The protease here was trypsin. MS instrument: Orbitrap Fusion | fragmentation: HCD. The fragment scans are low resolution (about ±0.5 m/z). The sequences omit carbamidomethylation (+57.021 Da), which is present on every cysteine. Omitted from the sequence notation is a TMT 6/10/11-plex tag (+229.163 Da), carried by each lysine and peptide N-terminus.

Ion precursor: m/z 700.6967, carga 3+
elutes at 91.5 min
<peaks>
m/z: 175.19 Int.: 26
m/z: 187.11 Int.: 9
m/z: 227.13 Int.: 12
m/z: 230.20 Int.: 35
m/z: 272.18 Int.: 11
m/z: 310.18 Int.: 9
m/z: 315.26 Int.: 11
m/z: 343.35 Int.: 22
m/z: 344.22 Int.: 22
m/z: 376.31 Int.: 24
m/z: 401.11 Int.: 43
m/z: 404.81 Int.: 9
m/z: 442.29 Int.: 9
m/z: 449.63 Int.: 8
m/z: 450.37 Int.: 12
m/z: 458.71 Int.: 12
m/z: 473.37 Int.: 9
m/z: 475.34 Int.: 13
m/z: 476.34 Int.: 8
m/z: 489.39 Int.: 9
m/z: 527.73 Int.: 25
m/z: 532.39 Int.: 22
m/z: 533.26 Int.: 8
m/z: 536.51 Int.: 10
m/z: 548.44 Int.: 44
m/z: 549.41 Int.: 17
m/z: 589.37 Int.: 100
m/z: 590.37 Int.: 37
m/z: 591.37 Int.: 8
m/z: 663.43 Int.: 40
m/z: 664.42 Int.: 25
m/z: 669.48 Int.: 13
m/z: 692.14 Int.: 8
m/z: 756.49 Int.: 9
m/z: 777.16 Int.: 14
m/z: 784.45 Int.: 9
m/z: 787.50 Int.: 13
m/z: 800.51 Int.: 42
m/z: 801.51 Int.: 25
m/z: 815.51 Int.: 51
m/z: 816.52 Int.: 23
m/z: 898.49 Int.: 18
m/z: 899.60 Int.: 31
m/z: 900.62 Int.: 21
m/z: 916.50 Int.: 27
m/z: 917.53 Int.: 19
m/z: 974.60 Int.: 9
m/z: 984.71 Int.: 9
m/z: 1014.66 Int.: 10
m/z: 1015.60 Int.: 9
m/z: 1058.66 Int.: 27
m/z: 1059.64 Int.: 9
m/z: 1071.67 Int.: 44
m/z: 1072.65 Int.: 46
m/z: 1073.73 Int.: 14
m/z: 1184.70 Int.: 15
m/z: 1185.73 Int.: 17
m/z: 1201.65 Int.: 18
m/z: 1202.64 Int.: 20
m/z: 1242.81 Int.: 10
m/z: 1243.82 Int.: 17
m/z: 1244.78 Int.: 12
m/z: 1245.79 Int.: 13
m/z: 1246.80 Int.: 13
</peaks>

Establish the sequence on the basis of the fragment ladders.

The precursor appears at m/z 700.6967 with charge 3+; its neutral mass is 2099.068 Da.

y-ion series, C-terminus onward, starting at 19.018 (water plus a proton):
y1 175.19: +156.17 = R
y(n) 548.44: +373.25 = a gap that this step does not resolve
y(n) 663.43: +114.99 = D
y(n) 800.51: +137.08 = H
y(n) 899.60: +99.09 = V
y(n) 1014.66: +115.06 = D
y(n) 1071.67: +57.01 = G
y(n) 1184.70: +113.03 = L/I
Step from the last y ion to MH+: 915.38 = a gap that this step does not resolve

b series from the N-terminal end, starting value H+ (1.007):
b1 344.22: +343.21 = N with the terminal +229.16
b2 475.34: +131.12 = M
b3 532.39: +57.05 = G
b4 589.37: +56.98 = G
b6 815.51: +226.14 = a mass that would fit E + P, or L/I + L/I
b7 916.50: +100.99 = T
b(n) 1201.65: +285.15 = a mass that would fit E + R, or V + W

Sequence with mass gaps: NMGG<226.14>TLGDVHD<373.25>R. I and L are not distinguished.

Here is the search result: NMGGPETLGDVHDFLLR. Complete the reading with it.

The gap of 226.14 is PE, calculated 226.095.
The gap of 373.25 is FLL, calculated 373.237.
Total: 2099.067 Da calculated, 2099.068 Da from the precursor.

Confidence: very high
Peak annotations:
| m/z | ion |
|---|---|
| 175.19 | y1 |
| 548.44 | y4 |
| 663.43 | y5 |
| 800.51 | y6 |
| 899.60 | y7 |
| 450.37 | y7++ |
| 1014.66 | y8 |
| 1071.67 | y9 |
| 536.51 | y9++ |
| 1184.70 | y10 |
| 756.49 | y13++ |
| 344.22 | b1 |
| 475.34 | b2 |
| 532.39 | b3 |
| 589.37 | b4 |
| 815.51 | b6 |
| 916.50 | b7 |
| 1201.65 | b10 |
| 777.16 | b13++ |
| 787.50 | a6 |
| 401.11 | y6++ or y3 |
| 533.26 | b3 isotope |
| 549.41 | y4 isotope |
| 590.37 | b4 isotope |
| 801.51 | y6 isotope |
| 816.52 | b6 isotope |
| 900.62 | y7 isotope |
| 917.53 | b7 isotope |